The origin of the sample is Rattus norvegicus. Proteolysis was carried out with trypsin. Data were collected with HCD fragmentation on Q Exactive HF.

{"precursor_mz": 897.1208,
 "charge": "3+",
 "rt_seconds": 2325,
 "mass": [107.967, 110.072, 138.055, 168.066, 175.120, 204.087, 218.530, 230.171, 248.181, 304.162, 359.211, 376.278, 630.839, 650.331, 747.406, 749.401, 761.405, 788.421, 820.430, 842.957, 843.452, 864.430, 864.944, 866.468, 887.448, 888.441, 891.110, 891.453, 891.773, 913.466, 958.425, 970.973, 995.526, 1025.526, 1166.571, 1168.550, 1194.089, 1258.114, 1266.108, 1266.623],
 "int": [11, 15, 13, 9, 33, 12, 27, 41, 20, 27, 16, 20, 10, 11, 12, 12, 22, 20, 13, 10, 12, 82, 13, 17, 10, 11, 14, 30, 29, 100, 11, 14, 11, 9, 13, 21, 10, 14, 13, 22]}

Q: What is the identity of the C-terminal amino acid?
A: Arginine (R).

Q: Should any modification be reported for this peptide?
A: Yes, this peptide carries a TMT 6/10/11-plex tag on the N-terminus, deamidation on N6 and a TMT 6/10/11-plex tag on K10.

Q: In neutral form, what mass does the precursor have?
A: Using (m/z − 1.00728) × 3, the mass is 2688.341 Da.

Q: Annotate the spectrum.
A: y13++ at 913.466, b6+ at 864.430, tag ion at 230.171, y1+ at 175.120, precursor-NH3+++ at 891.453, y2+ at 304.162, b10++ at 761.405, y9+ at 1168.550, b12++ at 866.468, b1+ at 359.211, imm H at 110.072, y14++ at 970.973, precursor-H2O+++ at 891.110, b18++ at 1258.114, y11++ at 820.430, b5+ at 749.401, y7+ at 958.425, b4+ at 650.331

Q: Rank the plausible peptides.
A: (+229.16)-EFGSVN(+0.98)GENK(+229.16)PIWMHAEER, near certain, 99%

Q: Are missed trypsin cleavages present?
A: No.

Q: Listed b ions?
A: b1, b4, b5, b6, b10, b12 and b18.

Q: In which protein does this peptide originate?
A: Kinesin light chain (Klc2, A0A8I5Y868), residues 470 to 488.

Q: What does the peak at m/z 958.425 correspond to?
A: m/z 958.425 is assigned as y7+, that is, the last 7 residues (WMHAEER), charge 1+.